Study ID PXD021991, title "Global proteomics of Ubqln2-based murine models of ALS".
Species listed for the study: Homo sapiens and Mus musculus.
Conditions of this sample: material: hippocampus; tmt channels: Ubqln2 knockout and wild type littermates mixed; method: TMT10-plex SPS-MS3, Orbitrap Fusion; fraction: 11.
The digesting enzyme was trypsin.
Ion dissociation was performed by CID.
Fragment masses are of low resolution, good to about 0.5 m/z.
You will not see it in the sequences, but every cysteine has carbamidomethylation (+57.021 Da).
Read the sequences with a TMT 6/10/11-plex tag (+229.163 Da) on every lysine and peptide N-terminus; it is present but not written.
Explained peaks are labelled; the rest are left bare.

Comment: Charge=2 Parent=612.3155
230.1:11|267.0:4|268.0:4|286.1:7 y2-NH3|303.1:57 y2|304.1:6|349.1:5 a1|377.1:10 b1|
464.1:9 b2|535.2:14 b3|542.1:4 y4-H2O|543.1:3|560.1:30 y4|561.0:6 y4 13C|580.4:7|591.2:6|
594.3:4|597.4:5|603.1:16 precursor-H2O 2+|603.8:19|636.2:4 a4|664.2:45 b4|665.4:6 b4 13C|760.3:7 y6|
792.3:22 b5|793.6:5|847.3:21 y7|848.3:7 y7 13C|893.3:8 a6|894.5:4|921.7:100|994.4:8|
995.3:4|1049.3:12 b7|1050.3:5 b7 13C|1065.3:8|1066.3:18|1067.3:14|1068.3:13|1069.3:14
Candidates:
* FSAEQEQR, probability 0.99
Modified residues: only the fixed ones
Chemical formula: C49[13C]4H83N14[15N]O18
Mass error: +1.6 ppm
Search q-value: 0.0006
Neutral mass: 1222.616 Da